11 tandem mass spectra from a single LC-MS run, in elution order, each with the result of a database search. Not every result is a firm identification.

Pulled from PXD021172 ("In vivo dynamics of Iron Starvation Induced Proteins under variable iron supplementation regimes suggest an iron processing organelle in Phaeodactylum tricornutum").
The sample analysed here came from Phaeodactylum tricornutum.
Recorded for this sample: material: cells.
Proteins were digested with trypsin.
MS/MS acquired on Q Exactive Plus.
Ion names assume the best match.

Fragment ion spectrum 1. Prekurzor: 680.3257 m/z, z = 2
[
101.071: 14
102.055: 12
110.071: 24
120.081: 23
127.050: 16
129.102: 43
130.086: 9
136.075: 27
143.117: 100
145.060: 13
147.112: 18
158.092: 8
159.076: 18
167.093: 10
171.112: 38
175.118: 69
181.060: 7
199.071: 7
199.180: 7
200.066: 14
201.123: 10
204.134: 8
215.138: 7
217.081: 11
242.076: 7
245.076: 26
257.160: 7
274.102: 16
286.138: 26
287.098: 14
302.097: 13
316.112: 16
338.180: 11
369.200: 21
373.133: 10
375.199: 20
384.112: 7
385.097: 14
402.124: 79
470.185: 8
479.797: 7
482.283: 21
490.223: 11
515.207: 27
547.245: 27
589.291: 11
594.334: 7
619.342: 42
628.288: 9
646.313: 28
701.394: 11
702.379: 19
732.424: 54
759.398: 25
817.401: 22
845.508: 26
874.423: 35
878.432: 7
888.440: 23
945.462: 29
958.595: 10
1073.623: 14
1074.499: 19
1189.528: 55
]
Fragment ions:
175.118 → y1
375.199 → y3
547.245 → y4
646.313 → y5
759.398 → y6
874.423 → y7
945.462 → y8
1074.499 → y9
1189.528 → y10
171.112 → b2
286.138 → b3
158.092 → y1-17
143.117 → a2
316.112 → int. DEA
373.133 → int. D[Carbamidomethyl]AE
102.055 → immonium E
Top hit: AVDEADLVD[Carbamidomethyl]AER (confidence 0.45) or AVDE[Carbamidomethyl]ADLVDAER (confidence 0.15) or AVDEAD[Carbamidomethyl]LVDAER (confidence 0.10) or another sequence or form (confidence 0.30)
Positional isomers that this scan does not fully resolve.

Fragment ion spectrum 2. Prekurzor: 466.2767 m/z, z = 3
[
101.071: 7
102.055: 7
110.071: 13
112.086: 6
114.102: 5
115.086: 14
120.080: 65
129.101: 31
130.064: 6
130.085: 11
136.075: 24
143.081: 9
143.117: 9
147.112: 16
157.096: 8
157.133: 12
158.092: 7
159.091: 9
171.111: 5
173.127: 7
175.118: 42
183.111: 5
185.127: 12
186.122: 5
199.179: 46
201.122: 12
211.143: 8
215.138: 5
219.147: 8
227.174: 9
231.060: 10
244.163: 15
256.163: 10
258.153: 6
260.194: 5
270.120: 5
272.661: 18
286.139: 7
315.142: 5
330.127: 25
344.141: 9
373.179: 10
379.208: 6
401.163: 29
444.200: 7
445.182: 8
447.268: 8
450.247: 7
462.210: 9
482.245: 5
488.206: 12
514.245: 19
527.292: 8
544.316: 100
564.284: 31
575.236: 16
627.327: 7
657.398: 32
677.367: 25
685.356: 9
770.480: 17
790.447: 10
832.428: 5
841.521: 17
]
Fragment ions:
175.118 → y1
447.268 → y3
544.316 → y4
272.661 → y4^2+
657.398 → y5
770.480 → y6
841.521 → y7
227.174 → b2
627.327 → b6
158.092 → y1-17
527.292 → y4-17
199.179 → a2
286.139 → int. DVA
330.127 → int. DDV
344.141 → int. IDD
401.163 → int. DDVA
112.086 → immonium R-17
Top hit: IIDDVAILPSK[Carbamidomethyl]R (confidence 0.75) or another sequence or form (confidence 0.25)

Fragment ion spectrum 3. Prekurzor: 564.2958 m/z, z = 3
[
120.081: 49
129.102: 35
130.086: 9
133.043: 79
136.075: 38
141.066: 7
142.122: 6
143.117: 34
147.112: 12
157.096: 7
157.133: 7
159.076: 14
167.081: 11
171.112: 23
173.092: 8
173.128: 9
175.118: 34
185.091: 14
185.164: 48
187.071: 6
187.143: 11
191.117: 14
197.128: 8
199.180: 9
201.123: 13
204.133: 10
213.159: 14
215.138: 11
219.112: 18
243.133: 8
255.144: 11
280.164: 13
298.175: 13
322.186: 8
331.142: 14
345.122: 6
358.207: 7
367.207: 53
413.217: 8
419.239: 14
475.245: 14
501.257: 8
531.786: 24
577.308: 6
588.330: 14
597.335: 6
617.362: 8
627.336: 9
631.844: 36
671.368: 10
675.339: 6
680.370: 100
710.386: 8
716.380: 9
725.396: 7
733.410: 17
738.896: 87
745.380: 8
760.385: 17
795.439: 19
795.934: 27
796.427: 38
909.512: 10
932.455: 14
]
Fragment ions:
175.118 → y1
322.186 → y2
419.239 → y3
733.410 → y6
367.207 → y6^2+
475.245 → y8^2+
531.786 → y9^2+
588.330 → y10^2+
631.844 → y11^2+
680.370 → y12^2+
760.385 → y13^2+
171.112 → b2
331.142 → b3
716.380 → y6-17
932.455 → y8-17
671.368 → y12-18^2+
143.117 → a2
141.066 → int. GT-18
157.096 → int. PS-28
159.076 → int. GT
167.081 → int. PS-18
173.128 → int. SL-28
185.091 → int. PS
187.143 → int. IT-28
197.128 → int. IT-18
201.123 → int. SL
215.138 → int. IT
280.164 → int. PSL-18
298.175 → int. PSL
345.122 → int. C[Carbamidomethyl]PS
627.336 → int. PSLITD
120.081 → immonium F
133.043 → immonium C(cam)
Top hit: VAC[Carbamidomethyl]PSLITDGTRPFR with an M+1 precursor (confidence 0.99)
Theoretical neutral mass: 1688.8668 Da
Bond coverage: 10 of 14
Order taken from the database: V1-A2, T8-D9, G10-R12

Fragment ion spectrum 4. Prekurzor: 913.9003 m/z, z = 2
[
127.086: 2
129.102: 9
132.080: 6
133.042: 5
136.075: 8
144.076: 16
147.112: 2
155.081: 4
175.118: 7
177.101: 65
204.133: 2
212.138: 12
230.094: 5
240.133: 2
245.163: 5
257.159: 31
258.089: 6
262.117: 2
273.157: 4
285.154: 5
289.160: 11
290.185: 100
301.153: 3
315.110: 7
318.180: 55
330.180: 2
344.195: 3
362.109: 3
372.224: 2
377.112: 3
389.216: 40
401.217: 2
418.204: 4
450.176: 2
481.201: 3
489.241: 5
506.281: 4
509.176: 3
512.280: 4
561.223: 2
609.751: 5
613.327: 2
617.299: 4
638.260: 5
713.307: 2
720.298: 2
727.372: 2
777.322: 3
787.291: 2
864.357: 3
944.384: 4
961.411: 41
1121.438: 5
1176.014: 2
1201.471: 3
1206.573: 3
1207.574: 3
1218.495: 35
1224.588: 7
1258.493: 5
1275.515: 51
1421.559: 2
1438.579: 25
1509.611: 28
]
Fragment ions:
175.118 → y1
289.160 → y2
418.204 → y3
489.241 → y4
617.299 → y5
777.322 → y6
864.357 → y7
961.411 → y8
1121.438 → y9
561.223 → y9^2+
1218.495 → y10
609.751 → y10^2+
1275.515 → y11
638.260 → y11^2+
1438.579 → y12
1509.611 → y13
318.180 → b2
389.216 → b3
944.384 → y8-17
1201.471 → y10-17
1258.493 → y11-17
1421.559 → y12-17
177.101 → a1
290.185 → a2
127.086 → int. GP-28
155.081 → int. GP
230.094 → int. PC[Carbamidomethyl]-28
258.089 → int. PC[Carbamidomethyl]
315.110 → int. GPC[Carbamidomethyl]
133.042 → immonium C(cam)
136.075 → immonium Y
Top hit: [Carbamidomethyl]-FLAYGPC[Carbamidomethyl]PSC[Carbamidomethyl]QAENR (confidence 0.65) or another sequence or form (confidence 0.35)

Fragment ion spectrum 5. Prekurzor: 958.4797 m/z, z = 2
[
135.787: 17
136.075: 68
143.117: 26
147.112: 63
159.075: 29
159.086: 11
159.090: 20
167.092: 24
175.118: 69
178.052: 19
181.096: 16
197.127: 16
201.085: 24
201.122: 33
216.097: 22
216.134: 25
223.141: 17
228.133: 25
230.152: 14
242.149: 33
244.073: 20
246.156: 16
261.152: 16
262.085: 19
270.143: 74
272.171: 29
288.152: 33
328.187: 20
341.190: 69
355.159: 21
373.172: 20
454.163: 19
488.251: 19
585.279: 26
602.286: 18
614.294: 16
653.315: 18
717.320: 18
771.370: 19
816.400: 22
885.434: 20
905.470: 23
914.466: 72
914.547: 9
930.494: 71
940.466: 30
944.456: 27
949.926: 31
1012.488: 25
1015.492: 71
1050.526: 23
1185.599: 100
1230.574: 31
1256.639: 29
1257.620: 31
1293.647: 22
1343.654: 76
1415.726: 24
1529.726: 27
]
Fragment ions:
147.112 → y1
341.190 → y2
488.251 → y3
717.320 → y5
944.456 → y7
1015.492 → y8
1185.599 → y10
1256.639 → y11
1343.654 → y12
1529.726 → y14
288.152 → b3
885.434 → b17^2+
585.279 → y4-17
270.143 → b3-18
216.097 → int. SAG
242.149 → int. AGI
328.187 → int. IVD
373.172 → int. VDAS
Top hit: SSIVDASAGIALNDNFH[Carbamidomethyl]K (confidence 0.75) or another sequence or form (confidence 0.25)

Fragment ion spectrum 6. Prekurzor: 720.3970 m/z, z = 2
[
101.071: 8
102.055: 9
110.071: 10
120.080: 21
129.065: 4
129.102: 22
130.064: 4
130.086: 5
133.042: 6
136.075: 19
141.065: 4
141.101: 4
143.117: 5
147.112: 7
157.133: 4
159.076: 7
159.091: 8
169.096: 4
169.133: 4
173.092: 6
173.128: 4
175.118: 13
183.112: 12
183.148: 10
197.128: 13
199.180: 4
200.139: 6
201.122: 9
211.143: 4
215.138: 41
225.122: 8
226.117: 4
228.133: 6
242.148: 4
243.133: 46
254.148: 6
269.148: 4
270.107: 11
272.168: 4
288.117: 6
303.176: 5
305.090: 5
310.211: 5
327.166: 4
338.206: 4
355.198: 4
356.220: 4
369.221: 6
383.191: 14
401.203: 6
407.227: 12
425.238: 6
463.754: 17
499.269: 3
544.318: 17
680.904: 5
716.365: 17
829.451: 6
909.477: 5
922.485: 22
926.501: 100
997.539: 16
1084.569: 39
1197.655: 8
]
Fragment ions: no ion series assigned
Top hit: no peptide assigned

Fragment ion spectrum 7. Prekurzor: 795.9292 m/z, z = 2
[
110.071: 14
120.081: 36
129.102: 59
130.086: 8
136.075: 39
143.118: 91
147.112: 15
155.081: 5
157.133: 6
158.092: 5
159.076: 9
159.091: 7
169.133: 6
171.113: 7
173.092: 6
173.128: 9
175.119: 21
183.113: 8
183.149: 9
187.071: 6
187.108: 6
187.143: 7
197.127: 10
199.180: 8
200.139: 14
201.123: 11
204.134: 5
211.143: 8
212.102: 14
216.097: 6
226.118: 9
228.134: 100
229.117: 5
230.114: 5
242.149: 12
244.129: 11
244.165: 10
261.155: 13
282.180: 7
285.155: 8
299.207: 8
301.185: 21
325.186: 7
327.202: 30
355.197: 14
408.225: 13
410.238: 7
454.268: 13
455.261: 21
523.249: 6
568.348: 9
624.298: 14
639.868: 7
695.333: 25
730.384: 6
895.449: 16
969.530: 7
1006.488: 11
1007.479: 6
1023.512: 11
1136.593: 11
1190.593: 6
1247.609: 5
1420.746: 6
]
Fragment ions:
147.112 → y1
261.155 → y2
408.225 → y3
523.249 → y4
624.298 → y5
695.333 → y6
895.449 → y8
1023.512 → y9
1136.593 → y10
1420.746 → y13
171.113 → b1
228.134 → b2
327.202 → b3
455.261 → b4
568.348 → b5
129.102 → y1-18
130.086 → y1-17
244.129 → y2-17
1006.488 → y9-17
143.118 → a1
200.139 → a2
299.207 → a3
155.081 → int. AT-18
173.092 → int. AT
173.128 → int. TV-28
183.113 → int. TV-18
201.123 → int. TV
212.102 → int. QT-18
230.114 → int. QT
242.149 → int. QL
285.155 → int. GVQ
120.081 → immonium F
Top hit: [Carbamidomethyl]-LGVQLQTVATDFNK (confidence 0.90)
Theoretical neutral mass: 1589.8413 Da
Bond coverage: 12 of 13
Order taken from the database: T7-V8

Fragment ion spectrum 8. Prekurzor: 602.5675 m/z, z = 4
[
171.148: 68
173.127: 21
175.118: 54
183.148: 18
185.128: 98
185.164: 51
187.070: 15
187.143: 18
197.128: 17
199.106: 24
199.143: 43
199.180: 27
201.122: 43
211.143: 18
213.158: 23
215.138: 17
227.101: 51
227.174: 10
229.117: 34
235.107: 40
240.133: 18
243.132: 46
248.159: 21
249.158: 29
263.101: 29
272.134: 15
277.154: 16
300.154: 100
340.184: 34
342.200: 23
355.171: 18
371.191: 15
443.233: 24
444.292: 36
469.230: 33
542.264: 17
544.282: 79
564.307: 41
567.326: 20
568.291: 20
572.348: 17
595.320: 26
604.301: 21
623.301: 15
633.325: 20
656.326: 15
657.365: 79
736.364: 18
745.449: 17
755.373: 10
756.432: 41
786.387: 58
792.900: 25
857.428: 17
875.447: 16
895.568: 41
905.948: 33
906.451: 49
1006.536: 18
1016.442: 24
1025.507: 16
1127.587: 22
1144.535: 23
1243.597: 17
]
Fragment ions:
542.264 → y4
786.387 → y6
1016.442 → y8
1144.535 → y9
1243.597 → y10
736.364 → y12^2+
792.900 → y13^2+
857.428 → y14^2+
905.948 → y15^2+
604.301 → y15^3+
185.128 → b2
371.191 → b4
1025.507 → b19-17^2+
906.451 → y15^2+ iso1
Top hit: AIADLLPEIEVVKDDPFNSH[Carbamidomethyl]K (confidence 0.70) or another sequence or form (confidence 0.30)

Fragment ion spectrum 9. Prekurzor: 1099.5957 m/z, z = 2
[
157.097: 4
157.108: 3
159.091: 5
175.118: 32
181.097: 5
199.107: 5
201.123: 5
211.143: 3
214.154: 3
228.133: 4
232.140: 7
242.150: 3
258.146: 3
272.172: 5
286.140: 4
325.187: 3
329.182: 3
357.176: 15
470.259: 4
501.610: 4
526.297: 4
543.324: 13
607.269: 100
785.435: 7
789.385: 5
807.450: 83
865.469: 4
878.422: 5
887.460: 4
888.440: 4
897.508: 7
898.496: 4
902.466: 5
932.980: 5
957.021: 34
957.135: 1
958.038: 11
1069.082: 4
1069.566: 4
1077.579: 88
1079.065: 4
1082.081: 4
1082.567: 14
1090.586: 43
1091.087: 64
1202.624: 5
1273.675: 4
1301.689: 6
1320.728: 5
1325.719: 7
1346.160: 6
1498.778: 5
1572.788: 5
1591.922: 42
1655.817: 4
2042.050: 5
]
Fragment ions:
175.118 → y1
232.140 → y2
543.324 → y5
897.508 → y9
1591.922 → y16
957.021 → y19^2+
157.097 → b2
286.140 → b3
357.176 → b4
470.259 → b5
607.269 → b6
878.422 → b9
1301.689 → b13
157.108 → y1-18
526.297 → y5-17
258.146 → a3
329.182 → a4
1273.675 → a13
1090.586 → precursor-18^2+
1091.087 → precursor-17^2+
181.097 → int. TP-18
199.107 → int. TP
211.143 → int. PI
228.133 → int. IN
325.187 → int. PIN
Top hit: GVEAIDLGTPINVPVGTPTLGR + a sodium ion in place of a proton (+21.982 Da) (site open) (confidence 0.90)

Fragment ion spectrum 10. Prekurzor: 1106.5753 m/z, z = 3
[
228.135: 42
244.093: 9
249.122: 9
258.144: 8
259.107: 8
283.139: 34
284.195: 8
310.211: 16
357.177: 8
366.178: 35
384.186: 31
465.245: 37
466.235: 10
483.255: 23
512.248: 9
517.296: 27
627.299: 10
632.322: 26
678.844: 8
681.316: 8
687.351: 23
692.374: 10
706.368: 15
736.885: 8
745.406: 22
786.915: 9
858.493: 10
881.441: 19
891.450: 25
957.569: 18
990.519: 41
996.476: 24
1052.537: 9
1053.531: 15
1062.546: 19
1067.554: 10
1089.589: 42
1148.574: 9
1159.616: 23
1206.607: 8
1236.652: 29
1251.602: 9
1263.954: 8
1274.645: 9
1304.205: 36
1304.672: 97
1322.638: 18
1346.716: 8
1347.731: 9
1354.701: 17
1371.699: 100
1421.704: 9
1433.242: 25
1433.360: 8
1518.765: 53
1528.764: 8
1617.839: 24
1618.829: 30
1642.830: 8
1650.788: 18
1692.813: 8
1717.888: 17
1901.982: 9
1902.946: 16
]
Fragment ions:
517.296 → y4
632.322 → y5
745.406 → y6
858.493 → y7
957.569 → y8
1159.616 → y10
1274.645 → y11
1371.699 → y12
1518.765 → y13
1617.839 → y14
1901.982 → y18
228.135 → b2
736.885 → b14^2+
258.144 → y2-18
692.374 → b7-18
283.139 → int. PQG
310.211 → int. PVL
357.177 → int. LDQ
384.186 → int. PQGT
483.255 → int. PQGTV
627.299 → int. PDSDVI
706.368 → int. PVLVC[Carbamidomethyl]H
1618.829 → y14 iso1
Top hit: LNPQGTVPVLVC[Carbamidomethyl]HGGAVVFPDSDVILDQIEK with an M+1 precursor (confidence 0.80) or LNPQ[Deamidated]GTVPVLVC[Carbamidomethyl]HGGAVVFPDSDVILDQIEK (confidence 0.05)
A deamidated peptide is hard to tell from a heavier isotope of the unmodified one.

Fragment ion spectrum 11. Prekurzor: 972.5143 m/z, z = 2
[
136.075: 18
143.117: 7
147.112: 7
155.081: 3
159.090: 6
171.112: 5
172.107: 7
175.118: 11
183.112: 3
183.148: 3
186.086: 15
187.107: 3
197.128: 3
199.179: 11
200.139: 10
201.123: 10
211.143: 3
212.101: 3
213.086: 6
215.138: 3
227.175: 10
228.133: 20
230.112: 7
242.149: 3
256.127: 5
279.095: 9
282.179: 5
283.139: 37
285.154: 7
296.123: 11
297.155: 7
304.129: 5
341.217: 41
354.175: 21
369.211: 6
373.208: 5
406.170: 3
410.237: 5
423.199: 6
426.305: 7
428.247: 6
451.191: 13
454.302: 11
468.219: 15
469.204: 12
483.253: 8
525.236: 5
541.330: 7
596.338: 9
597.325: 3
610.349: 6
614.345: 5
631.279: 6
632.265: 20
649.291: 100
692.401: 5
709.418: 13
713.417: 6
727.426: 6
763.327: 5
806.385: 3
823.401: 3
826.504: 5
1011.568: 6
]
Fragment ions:
296.123 → y2
649.291 → y6
763.327 → y7
227.175 → b2
341.217 → b3
454.302 → b4
541.330 → b5
727.426 → b7
826.504 → b8
1011.568 → b10
279.095 → y2-17
632.265 → y6-17
610.349 → b6-18
709.418 → b7-18
199.179 → a2
426.305 → a4
143.117 → int. IG-28
155.081 → int. PG
171.112 → int. IG
183.112 → int. IS-18
186.086 → int. GQ
187.107 → int. SV
200.139 → int. IN-28
201.123 → int. IS
212.101 → int. NP
228.133 → int. IN
242.149 → int. QI
283.139 → int. PGQ
285.154 → int. VGQ
354.175 → int. PGQA
373.208 → int. SSVV
428.247 → int. INIS
468.219 → int. PGQAN
136.075 → immonium Y
Top hit: IINISSVVGQIGNPGQANY (confidence 0.99)
Theoretical neutral mass: 1943.0112 Da
Bond coverage: 10 of 18
Order taken from the database: S6-V7, G9-Q10, I11-G12, P14-A17, N18-Y19